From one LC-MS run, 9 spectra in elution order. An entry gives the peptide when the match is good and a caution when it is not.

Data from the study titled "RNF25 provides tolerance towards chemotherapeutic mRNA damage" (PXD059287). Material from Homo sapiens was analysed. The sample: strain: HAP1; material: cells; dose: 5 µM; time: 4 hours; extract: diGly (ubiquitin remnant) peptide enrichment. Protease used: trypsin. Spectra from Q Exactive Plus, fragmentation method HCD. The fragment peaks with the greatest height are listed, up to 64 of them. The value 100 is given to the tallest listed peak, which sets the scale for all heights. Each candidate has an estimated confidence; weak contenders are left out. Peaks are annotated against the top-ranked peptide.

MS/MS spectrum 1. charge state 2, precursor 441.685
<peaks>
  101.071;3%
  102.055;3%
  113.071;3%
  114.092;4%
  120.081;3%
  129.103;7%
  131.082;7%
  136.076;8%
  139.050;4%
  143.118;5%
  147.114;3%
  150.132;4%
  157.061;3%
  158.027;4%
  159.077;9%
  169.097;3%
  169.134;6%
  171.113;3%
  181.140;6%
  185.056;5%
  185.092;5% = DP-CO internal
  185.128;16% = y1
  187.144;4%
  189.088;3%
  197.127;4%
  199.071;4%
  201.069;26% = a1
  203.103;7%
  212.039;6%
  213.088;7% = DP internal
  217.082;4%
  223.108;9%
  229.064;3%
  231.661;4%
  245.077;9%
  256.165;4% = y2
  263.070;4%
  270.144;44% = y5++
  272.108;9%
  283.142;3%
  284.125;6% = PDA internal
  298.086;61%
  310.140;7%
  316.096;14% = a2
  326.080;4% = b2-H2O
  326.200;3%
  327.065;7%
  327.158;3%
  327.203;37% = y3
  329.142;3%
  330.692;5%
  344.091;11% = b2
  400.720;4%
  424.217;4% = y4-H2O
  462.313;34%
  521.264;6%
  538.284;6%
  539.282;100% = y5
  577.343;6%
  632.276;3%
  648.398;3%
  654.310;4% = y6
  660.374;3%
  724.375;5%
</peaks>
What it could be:
1) C[+125.0477]DPDAAR[+10.0083] (confidence 75%)

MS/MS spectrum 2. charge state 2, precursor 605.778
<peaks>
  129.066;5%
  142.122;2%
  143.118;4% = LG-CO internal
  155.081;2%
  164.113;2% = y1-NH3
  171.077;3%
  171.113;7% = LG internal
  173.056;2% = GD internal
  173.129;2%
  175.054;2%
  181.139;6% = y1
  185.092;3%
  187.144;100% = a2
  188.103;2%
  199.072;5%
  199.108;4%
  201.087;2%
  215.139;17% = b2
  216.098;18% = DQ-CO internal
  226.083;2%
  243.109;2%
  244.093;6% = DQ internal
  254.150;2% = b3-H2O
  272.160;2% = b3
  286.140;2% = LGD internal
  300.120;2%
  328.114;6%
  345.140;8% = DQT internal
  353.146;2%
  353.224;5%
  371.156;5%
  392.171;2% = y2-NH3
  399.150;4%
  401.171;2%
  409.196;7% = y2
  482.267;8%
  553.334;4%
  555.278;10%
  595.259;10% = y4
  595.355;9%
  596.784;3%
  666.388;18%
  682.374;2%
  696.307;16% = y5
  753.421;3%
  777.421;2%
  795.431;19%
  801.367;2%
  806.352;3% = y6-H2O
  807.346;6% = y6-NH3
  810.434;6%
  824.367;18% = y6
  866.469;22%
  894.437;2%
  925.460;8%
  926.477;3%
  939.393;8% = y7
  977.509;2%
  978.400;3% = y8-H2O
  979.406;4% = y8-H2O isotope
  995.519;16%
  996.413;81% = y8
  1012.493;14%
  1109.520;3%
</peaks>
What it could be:
1) TLGDQTGEC[+125.0477]R[+6.0201] (confidence 90%)
Protein: Tetratricopeptide repeat protein 28 (TTC28, Q96AY4) | Location: 266-275

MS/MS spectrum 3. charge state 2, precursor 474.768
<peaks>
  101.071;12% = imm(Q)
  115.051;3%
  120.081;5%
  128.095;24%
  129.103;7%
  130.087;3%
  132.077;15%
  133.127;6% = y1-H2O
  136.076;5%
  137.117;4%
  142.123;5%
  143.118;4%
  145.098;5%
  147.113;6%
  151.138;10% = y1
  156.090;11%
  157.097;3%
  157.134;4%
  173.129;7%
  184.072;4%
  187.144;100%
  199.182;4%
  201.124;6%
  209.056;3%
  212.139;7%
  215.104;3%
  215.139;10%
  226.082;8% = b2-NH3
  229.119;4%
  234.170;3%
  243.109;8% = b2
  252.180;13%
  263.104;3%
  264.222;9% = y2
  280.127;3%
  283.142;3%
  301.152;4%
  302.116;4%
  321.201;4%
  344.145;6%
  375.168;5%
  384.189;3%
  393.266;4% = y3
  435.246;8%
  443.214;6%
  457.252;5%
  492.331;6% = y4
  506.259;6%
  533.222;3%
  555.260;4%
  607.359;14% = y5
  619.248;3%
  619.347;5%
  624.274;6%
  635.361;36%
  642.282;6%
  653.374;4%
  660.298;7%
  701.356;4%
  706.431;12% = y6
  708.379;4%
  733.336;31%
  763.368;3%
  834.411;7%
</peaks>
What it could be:
1) NQVDVEIK[Label:2H(4)] (confidence 90%)
Explained intensity: 17% | Bonds covered: 6 of 7 | Protein: Rac GTPase-activating protein 1 (RACGAP1, Q9H0H5) | Location: 77-84

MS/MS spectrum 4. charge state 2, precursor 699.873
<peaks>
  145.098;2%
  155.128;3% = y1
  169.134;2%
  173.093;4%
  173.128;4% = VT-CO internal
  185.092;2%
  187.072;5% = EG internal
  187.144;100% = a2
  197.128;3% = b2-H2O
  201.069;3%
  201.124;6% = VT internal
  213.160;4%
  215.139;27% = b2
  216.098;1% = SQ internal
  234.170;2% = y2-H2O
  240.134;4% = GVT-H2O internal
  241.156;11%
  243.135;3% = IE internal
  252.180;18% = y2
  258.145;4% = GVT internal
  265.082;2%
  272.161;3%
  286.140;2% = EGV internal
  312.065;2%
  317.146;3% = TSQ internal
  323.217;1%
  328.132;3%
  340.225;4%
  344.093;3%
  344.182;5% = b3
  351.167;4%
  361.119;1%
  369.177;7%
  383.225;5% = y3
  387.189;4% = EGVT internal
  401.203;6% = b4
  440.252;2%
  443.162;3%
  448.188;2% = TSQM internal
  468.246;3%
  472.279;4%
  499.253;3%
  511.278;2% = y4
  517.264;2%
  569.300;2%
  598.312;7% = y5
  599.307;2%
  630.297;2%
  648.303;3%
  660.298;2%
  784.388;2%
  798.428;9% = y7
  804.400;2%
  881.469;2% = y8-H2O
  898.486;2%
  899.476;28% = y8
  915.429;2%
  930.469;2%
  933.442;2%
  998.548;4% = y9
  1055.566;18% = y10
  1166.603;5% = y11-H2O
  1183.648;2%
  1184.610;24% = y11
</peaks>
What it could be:
1) TIEGVTVTSQMPK[Label:13C(6)15N(2)] (confidence 99%)
Explained intensity: 76% | Bonds covered: 10 of 12 | Protein: AP-3 complex subunit mu-2 (AP3M2, P53677) | Location: 304-316

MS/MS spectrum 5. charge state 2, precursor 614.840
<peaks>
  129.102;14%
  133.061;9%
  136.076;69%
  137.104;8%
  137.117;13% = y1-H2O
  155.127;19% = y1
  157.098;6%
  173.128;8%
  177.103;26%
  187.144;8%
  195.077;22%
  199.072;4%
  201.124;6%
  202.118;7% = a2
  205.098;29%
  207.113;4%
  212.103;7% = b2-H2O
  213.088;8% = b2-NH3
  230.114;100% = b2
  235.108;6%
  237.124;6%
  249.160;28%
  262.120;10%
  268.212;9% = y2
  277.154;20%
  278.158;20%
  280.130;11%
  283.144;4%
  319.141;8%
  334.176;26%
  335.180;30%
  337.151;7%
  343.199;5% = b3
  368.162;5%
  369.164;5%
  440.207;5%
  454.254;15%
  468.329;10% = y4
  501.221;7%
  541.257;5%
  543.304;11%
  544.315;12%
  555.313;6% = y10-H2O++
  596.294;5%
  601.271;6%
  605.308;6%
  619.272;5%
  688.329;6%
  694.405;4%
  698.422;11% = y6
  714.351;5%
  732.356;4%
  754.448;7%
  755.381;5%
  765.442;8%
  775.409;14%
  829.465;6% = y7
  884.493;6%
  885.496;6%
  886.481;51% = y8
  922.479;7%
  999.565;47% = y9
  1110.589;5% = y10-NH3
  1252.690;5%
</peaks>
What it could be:
1) TQIGMTESLLK[Label:13C(6)15N(2)] (confidence 99%)
Explained intensity: 35% | Bonds covered: 7 of 10 | Protein: Nesprin-2 (SYNE2, Q8WXH0) | Location: 1759-1769

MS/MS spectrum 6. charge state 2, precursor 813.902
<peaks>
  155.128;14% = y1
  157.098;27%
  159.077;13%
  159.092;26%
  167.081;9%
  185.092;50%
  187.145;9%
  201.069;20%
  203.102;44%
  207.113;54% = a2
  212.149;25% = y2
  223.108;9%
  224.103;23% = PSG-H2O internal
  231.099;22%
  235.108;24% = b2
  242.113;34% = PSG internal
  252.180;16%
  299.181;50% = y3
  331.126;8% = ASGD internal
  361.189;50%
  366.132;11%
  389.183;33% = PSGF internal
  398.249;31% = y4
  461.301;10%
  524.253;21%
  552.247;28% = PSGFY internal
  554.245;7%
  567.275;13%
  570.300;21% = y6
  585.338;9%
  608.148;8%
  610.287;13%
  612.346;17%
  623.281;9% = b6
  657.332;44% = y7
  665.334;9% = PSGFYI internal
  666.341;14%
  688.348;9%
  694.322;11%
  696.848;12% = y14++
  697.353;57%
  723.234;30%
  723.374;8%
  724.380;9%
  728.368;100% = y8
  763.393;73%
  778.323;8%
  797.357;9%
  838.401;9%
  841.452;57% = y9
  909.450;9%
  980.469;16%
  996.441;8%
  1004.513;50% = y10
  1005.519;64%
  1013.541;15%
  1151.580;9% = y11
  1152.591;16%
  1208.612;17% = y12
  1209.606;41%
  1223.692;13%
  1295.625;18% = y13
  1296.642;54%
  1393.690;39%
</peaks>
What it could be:
1) YAPSGFYIASGDVSGK[Label:13C(6)15N(2)] (confidence 99%)
Explained intensity: 42% | Bonds covered: 13 of 15 | Protein: WD repeat-containing protein 1 (WDR1, O75083) | Location: 66-81

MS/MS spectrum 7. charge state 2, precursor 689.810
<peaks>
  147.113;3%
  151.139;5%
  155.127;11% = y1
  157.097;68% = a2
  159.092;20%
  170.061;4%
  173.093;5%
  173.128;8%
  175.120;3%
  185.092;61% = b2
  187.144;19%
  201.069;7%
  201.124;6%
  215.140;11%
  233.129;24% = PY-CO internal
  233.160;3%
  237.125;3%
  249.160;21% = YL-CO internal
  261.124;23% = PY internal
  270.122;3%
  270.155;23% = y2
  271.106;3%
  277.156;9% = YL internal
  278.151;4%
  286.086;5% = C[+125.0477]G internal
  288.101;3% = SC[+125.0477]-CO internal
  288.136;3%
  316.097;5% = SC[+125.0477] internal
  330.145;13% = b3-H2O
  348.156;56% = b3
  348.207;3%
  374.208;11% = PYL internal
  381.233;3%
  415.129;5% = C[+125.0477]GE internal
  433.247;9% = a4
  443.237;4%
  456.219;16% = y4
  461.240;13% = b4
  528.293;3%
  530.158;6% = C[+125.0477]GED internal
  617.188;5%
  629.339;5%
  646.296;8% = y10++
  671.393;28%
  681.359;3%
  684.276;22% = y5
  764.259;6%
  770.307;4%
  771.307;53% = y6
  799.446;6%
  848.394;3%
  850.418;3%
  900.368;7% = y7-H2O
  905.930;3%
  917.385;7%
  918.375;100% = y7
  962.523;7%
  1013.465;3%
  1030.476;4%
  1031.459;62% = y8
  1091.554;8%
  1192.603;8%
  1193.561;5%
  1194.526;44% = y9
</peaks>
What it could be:
1) SPYLFSC[+125.0477]GEDK[+8.0142] (confidence 90%)
Protein: Pleiotropic regulator 1 (PLRG1, O43660) | Location: 258-268

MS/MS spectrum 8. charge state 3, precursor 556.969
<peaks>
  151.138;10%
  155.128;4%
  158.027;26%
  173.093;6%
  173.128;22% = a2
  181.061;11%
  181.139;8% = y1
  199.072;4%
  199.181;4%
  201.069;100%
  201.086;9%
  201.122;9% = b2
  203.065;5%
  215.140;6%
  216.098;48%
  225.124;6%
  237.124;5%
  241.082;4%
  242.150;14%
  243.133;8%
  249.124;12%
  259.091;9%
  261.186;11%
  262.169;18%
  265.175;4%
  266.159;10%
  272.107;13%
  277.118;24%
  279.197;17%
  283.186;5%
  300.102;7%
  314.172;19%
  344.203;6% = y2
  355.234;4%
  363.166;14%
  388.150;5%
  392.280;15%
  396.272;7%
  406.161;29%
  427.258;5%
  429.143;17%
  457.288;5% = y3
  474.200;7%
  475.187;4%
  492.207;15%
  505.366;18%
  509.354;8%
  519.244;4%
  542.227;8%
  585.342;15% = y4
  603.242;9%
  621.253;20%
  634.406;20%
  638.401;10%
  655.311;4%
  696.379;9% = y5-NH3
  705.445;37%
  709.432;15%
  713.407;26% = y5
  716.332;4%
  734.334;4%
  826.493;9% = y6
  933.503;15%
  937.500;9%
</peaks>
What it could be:
1) TVEDLDGLIQQIYR[Label:13C(6)] (confidence 90%)
Explained intensity: 13% | Bonds covered: 7 of 13 | Protein: A-kinase anchor protein 8-like (AKAP8L, Q9ULX6) | Location: 449-462

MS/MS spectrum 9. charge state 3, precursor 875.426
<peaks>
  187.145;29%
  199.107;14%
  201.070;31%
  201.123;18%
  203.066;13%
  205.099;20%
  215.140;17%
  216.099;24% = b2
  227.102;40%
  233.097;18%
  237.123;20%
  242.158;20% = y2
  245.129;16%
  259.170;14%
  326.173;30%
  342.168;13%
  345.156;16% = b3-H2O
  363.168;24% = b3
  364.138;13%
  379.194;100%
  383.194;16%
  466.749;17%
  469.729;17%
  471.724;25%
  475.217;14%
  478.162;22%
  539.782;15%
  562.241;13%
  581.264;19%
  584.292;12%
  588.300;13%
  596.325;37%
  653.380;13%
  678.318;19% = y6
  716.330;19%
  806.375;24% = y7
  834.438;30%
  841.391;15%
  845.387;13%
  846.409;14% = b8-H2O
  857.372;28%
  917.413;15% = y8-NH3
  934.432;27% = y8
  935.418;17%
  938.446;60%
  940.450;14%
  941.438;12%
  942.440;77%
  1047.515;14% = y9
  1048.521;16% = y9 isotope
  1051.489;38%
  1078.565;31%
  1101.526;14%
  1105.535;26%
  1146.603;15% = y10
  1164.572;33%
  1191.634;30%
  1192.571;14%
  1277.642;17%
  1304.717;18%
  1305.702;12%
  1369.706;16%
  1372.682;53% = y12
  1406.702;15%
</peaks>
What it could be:
1) NTFVGTPFWMAPEVIQQSAYDSK[Label:13C(6)15N(2)] (confidence 90%)
Explained intensity: 19% | Bonds covered: 9 of 22 | Protein: Serine/threonine-protein kinase 26 (STK26, Q9P289) | Location: 177-199